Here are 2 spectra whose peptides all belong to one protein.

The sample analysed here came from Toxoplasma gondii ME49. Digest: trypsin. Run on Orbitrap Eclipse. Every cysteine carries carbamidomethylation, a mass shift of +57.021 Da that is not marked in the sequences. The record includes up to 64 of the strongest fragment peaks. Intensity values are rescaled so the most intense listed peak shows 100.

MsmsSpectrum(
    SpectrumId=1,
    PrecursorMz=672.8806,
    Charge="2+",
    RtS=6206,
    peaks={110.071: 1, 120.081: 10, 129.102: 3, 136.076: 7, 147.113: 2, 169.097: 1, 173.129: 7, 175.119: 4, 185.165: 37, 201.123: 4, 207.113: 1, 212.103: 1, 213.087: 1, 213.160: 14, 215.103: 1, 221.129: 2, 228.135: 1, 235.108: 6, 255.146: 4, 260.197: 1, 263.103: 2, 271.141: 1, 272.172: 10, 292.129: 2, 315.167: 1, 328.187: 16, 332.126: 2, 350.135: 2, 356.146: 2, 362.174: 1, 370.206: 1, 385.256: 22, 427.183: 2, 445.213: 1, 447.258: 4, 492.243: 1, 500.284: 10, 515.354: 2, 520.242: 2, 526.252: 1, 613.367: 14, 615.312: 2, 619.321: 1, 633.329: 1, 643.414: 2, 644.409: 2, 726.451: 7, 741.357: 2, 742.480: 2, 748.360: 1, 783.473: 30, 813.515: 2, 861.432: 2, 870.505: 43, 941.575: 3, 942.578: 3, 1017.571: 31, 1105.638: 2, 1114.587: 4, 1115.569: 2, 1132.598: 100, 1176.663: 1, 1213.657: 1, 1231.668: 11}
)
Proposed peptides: {"IVDFSGLLDLPR": "99%"}
Interpreted peaks: y_1 = 175.119, y_2 = 272.172, y_3 = 385.256, y_4 = 500.284, y_5 = 613.367, y_6 = 726.451, y_7 = 783.473, y_8 = 870.505, y_9 = 1017.571, y_10 = 1132.598, y_11 = 1231.668, b_2 = 213.160, b_3 = 328.187, y_2-NH3 = 255.146, y_10-H2O = 1114.587, y_10-NH3 = 1115.569, y_11-H2O = 1213.657, a_2 = 185.165, int FS-CO = 207.113, int VD = 215.103, int FS = 235.108, int DF = 263.103, int FSG = 292.129, int DFS-H2O = 332.126, int DFS = 350.135, int VDF = 362.174, Imm-F = 120.081

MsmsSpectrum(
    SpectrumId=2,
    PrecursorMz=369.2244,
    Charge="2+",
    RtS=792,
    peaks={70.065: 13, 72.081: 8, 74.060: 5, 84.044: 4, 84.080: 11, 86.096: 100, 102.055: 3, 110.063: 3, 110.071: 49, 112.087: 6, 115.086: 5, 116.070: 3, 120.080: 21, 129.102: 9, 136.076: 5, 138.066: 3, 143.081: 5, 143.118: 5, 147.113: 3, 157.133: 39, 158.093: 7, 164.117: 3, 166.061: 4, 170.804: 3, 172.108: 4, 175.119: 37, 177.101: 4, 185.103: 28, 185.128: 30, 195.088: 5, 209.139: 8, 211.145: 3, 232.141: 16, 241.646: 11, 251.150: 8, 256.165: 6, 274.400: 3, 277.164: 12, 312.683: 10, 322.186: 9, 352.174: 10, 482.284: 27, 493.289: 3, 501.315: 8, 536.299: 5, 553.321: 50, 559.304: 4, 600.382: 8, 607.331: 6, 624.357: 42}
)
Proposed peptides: {"LAALHGR": "95%"}
Interpreted peaks: y_1 = 175.119, y_2 = 232.141, y_4 = 482.284, y_4++ = 241.646, y_5 = 553.321, y_5++ = 277.164, y_6 = 624.357, y_6++ = 312.683, b_2 = 185.128, b_3 = 256.165, y_1-NH3 = 158.093, y_3-NH3 = 352.174, y_5-NH3 = 536.299, y_6-NH3 = 607.331, a_2 = 157.133, int AA-CO = 115.086, int AA = 143.081, int HG = 195.088, int LH = 251.150, int ALH = 322.186, Imm-L/I = 86.096, Imm-H = 110.071, Imm-R-NH3 = 112.087

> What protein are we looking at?
Acetyl-CoA carboxylase ACC1 (ACC1, S8FE00).